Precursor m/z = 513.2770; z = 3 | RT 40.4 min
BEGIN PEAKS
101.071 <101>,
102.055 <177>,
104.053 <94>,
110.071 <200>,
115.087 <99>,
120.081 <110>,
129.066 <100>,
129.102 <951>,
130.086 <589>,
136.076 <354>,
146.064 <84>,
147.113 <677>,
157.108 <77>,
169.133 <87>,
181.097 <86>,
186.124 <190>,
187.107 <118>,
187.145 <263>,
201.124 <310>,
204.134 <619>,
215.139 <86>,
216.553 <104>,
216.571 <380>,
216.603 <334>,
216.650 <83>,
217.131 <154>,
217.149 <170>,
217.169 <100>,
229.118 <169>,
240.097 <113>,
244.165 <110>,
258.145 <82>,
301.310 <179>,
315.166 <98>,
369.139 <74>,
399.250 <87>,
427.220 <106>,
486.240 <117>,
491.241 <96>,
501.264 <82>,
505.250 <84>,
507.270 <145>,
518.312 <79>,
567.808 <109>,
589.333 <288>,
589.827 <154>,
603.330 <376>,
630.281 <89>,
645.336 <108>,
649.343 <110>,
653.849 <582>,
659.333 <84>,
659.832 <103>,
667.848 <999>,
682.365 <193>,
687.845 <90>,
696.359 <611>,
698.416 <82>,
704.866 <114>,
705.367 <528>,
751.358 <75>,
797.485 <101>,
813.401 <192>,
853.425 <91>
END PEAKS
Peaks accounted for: 102.055 -> immonium E; 104.053 -> immonium M; 120.081 -> b2-17^2; 129.102 -> y1-18; 130.086 -> y1-17; 136.076 -> immonium Y; 147.113 -> y1; 186.124 -> y2-18; 187.107 -> y2-17; 201.124 -> internal LS; 204.134 -> y2; 315.166 -> y3-18; 491.241 -> y5; 507.270 -> prec-18^3; 518.312 -> b4; 567.808 -> b9^2; 603.330 -> b10^2; 649.343 -> b5; 659.333 -> b11-17^2; 659.832 -> b11-17^2 13C; 667.848 -> b11^2; 687.845 -> b12-17^2; 696.359 -> b12^2
Suggested sequence: RVYVMERLSAEGK [near certain]
Modified residues: none | Mass error: +0.6 ppm | Share of listed intensity explained: 53% | Bonds covered: 7 of 12 | Protein: [F-actin]-monooxygenase MICAL3 (Mical3, Q8CJ19) | Species: Mus musculus | Observed mass: 1536.809 Da | Residues the ladder does not order: R1-V4, E6-L8

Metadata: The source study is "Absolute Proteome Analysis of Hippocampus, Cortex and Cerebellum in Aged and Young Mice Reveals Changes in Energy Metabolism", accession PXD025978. organism=Mus musculus. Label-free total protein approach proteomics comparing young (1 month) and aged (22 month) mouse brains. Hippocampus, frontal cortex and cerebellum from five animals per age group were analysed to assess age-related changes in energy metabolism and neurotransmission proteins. Sample details: strain: C57BL/10J; extract: SDS lysate, MED FASP LysC and trypsin digest. The protein sample was treated with trypsin for digestion. Peptides were fragmented with HCD and the spectra were recorded on Q Exactive HF.